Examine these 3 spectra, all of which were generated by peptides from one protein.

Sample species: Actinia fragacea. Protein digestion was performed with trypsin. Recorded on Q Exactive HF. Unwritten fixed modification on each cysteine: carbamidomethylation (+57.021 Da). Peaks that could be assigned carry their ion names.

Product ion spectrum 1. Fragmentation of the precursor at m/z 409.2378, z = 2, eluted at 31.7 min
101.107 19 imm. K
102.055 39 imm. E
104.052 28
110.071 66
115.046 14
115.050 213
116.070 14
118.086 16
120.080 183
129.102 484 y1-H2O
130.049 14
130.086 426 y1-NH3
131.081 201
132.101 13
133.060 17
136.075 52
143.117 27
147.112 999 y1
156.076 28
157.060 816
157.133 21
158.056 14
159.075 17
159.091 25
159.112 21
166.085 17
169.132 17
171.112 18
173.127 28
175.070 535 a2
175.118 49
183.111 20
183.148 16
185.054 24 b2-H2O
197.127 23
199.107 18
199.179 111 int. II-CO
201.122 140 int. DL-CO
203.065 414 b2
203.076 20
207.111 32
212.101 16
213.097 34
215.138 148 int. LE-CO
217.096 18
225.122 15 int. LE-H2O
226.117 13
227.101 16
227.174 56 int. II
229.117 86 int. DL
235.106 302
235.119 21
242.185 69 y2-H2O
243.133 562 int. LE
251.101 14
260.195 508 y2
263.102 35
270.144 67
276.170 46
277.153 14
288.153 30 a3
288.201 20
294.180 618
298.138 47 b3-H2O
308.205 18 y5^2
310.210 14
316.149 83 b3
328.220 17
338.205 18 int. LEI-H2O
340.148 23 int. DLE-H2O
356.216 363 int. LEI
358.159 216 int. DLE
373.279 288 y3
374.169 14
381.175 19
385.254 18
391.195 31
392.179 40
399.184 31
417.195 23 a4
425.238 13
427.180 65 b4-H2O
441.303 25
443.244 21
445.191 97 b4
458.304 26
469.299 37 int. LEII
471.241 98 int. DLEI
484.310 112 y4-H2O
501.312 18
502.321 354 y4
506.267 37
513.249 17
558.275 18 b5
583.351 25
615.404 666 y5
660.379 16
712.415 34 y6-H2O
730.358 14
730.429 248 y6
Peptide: SDLEIIK - 0.99

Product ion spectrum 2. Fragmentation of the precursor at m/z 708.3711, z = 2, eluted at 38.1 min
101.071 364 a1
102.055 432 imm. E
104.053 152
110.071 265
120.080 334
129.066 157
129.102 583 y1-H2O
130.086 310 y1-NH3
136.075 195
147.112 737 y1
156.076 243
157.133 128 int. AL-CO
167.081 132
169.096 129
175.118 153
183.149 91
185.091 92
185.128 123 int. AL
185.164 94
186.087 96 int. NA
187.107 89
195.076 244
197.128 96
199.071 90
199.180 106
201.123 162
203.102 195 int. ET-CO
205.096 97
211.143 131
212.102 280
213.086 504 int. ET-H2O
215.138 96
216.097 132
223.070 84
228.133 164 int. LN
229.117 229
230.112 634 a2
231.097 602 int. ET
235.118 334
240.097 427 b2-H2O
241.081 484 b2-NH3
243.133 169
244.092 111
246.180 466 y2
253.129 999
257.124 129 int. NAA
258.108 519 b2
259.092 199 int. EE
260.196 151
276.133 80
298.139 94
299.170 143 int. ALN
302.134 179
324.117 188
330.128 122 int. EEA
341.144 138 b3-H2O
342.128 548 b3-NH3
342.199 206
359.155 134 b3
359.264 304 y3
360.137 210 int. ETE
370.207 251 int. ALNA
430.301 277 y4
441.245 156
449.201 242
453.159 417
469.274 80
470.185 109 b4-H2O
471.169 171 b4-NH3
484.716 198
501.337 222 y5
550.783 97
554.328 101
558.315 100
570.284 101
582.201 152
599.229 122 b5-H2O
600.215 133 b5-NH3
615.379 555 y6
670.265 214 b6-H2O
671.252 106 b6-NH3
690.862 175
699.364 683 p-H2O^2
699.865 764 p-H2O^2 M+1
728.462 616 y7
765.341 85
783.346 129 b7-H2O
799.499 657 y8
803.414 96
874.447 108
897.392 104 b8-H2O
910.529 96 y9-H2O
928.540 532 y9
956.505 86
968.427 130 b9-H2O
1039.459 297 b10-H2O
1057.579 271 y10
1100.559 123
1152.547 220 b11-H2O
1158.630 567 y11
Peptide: QETEEALNAALVK - 0.99

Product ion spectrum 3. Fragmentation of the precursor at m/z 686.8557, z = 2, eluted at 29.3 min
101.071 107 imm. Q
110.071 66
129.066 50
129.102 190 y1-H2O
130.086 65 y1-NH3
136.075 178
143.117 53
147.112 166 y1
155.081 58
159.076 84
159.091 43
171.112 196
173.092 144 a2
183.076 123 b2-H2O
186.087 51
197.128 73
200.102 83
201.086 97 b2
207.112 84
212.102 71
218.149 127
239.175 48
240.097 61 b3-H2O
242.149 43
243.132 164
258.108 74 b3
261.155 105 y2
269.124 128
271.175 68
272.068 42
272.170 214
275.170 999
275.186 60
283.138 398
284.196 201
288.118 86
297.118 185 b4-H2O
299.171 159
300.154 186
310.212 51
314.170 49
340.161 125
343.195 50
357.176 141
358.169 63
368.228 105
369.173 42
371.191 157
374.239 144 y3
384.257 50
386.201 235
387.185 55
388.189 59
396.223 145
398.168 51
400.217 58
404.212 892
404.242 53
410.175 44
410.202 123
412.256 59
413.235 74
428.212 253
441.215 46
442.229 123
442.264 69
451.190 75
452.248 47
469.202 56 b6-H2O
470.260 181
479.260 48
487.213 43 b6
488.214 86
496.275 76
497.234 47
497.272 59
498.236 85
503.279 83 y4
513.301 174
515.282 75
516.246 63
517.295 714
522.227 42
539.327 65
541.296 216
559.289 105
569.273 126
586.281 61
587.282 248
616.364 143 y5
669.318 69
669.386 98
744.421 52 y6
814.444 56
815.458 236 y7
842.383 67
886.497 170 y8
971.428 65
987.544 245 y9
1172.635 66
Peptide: EAGGATAAQLELNK - 0.99

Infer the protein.
Myosin heavy chain, striated muscle-like isoform X1 (LOC116299520, A0A6P8IE54, Actinia tenebrosa).